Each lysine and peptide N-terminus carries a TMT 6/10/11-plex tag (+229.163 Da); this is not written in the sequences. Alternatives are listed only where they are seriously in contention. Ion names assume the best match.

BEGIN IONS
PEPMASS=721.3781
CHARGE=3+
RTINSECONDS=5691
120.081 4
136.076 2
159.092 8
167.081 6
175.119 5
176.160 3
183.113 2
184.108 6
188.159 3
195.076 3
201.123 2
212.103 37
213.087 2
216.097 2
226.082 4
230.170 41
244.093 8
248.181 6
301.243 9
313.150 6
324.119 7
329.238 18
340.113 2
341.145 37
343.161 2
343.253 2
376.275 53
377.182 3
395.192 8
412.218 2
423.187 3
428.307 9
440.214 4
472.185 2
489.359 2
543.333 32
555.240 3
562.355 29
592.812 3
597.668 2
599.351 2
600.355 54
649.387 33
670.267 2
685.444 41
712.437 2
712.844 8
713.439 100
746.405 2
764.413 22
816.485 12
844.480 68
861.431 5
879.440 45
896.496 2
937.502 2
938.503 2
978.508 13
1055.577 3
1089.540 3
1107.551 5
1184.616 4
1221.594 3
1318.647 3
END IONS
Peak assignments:
376.275,y1 +K
562.355,y2 +W
649.387,y3 +S
764.413,y4 +D
879.440,y5 +D
978.508,y6 +V
1107.551,y7 +E
1221.594,y8 +N
1318.647,y9 +P
329.238,b1 +V
428.307,b2 +V
543.333,b3 +D
600.355,b4 +G
713.439,b5 +L
844.480,b6 +M
1055.577,b8 +PN
1184.616,b9 +E
746.405,y4-H2O
861.431,y5-H2O
1089.540,y7-H2O
301.243,a1
685.444,a5
816.485,a6
184.108,int. PN-CO
212.103,int. PN
216.097,int. NE-CO
226.082,int. NE-H2O
244.093,int. NE
341.145,int. PNE
343.161,int. NEV
440.214,int. PNEV
472.185,int. MPNE
555.240,int. PNEVD
670.267,int. PNEVDD
159.092,immonium W
230.170,cleaved tag
Putative peptide: VVDGLMPNEVDDSWK (very high)
Formula: C90[13C]8H154N20[15N]2O30S
Mass error: -0.3 ppm
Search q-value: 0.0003
Source protein: Copia protein (GIP, P04146)
Position in protein: 35-49
Measured neutral mass: 2161.112 Da
Order not shown by the fragments: none

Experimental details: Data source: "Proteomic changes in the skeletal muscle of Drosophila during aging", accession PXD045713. The sample material stems from Drosophila melanogaster. Sample conditions: run type: fraction series; strain: w1118; material: thorax (skeletal muscle), male; mixed conditions: age 1 week and 8 weeks; fraction: 14. Enzymatic digestion was performed using trypsin. Peptides were fragmented with HCD and the spectra were recorded on Orbitrap Fusion.